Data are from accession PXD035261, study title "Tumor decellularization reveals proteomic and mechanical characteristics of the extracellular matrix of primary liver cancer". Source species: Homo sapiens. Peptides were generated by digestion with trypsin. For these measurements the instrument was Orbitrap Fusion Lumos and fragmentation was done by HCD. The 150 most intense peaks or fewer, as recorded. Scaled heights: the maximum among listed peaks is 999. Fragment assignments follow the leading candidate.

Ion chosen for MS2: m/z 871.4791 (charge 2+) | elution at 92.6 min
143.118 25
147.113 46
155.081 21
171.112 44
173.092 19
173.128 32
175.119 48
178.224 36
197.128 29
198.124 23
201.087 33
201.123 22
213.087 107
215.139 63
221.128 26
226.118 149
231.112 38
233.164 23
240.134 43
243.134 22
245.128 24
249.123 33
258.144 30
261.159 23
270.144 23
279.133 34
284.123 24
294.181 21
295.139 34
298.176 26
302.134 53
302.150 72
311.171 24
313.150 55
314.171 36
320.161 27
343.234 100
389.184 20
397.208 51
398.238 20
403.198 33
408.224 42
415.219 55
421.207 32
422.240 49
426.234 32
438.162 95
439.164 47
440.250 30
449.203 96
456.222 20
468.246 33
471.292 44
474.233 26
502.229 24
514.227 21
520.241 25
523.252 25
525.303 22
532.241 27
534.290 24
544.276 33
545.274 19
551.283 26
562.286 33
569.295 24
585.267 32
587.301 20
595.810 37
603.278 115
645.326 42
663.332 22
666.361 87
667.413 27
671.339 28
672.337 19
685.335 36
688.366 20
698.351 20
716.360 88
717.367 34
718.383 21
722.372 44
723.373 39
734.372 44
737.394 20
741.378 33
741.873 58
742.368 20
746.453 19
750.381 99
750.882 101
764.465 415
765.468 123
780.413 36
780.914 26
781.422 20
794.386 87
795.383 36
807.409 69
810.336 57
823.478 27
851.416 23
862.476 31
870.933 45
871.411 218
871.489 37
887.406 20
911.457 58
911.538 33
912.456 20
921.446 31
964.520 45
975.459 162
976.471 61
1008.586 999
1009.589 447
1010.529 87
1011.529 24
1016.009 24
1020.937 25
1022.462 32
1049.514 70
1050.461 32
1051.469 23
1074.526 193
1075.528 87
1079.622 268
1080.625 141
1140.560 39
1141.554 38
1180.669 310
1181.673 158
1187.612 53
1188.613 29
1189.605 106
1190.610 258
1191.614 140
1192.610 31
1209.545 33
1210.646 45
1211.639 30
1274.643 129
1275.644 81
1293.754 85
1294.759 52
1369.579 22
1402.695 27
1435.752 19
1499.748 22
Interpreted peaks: 1008.586 y10, 1009.589 y10+i, 764.465 y8, 1180.669 y12, 1079.622 y11, 1181.673 y12+i, 226.118 internal GAP, 1080.625 y11+i, 765.468 y8+i, 343.234 y3, 449.203 b4, 716.360 b7-H2O, 1293.754 y13, 302.150 b3-H2O, 215.139 internal LT, 415.219 internal TAEL, 302.134 internal TAE, 1294.759 y13+i, 422.240 internal PPVGA, 147.113 y1, 734.372 b7, 471.292 y5, 645.326 b6-H2O, 231.112 b2-H2O, 314.171 internal AEL, 717.367 b7-H2O+i, 201.087 internal AE, 249.123 b2, 544.276 b5-H2O, 562.286 b5, 911.538 y9, 421.207 a4, 862.476 precursor-H2O(2+), 197.128 internal PV, 320.161 b3, 667.413 y7, 221.128 a2, 284.123 internal TAE-H2O, 534.290 a5, 245.128 internal PF, 270.144 internal TAP, 663.332 b6, 243.134 internal EL, 294.181 internal PPV, 155.081 internal TA-H2O, 173.092 internal TA
Top candidate: FTAELTAPFPPVGAPVK
ID confidence: 0.99
Mods: none
Chemical formula: C84H128N18O22
Calculated monoisotopic mass: 1740.9451 Da
Mass error: -0.8 ppm
Explained intensity: 48%
Cleavages seen: 12 of 16
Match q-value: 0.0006
From protein: Collagen alpha-1(VIII) chain (COL8A1, P27658)
Location: 618-634
Species: Homo sapiens
Order taken from the database: F1-T2, P11-V12, G13-A14, P15-V16